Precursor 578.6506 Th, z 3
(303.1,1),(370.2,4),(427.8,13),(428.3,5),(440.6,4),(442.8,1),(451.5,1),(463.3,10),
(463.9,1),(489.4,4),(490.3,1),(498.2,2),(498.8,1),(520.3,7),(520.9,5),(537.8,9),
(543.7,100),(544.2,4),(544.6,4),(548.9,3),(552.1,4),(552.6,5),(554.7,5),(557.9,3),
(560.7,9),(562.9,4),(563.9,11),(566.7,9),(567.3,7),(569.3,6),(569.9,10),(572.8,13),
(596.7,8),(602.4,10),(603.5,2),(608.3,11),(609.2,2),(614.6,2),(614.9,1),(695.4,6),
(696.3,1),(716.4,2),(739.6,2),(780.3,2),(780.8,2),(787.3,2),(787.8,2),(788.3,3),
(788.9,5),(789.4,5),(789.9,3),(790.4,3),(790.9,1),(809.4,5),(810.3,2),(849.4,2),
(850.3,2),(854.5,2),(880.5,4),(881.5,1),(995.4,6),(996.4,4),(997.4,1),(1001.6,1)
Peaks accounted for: [(608.3, "y6"), (695.4, "y7 +S"), (809.4, "y8 +N"), (880.5, "y9 +A"), (440.6, "y9^2"), (995.4, "y10 +D"), (566.7, "y11^2 +H"), (489.4, "b2 +[TMTpro]-AL"), (602.4, "b3 +L"), (370.2, "b4^2 +H"), (427.8, "b5^2 +D"), (463.3, "b6^2 +A"), (520.3, "b7^2 +N"), (563.9, "b8^2 +S"), (572.8, "p-H2O^3"), (490.3, "b2 13C"), (603.5, "b3 13C"), (609.2, "y6 13C"), (696.3, "y7 13C"), (810.3, "y8 13C"), (881.5, "y9 13C"), (996.4, "y10 13C")]
Peptide candidates: {"[TMTpro]-ALLHDANSPAHGAR": 0.99}
Modifications: a TMTpro tag on the N-terminus
Bonds covered: 7 of 13
Protein match: PPM-type phosphatase domain-containing protein (KY5_6288, A0A291QIH3)
Residues: 105-118

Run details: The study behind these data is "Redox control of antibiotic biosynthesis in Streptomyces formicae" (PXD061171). The sample material stems from Streptomyces formicae. Recorded for this sample: material: whole-cell biomass; medium: SFM agar; time: 5 days growth. Enzyme: trypsin. The fragmentation method was CID, and the measurements were made on Orbitrap Eclipse. Expect fragment mass errors of up to 0.5 m/z.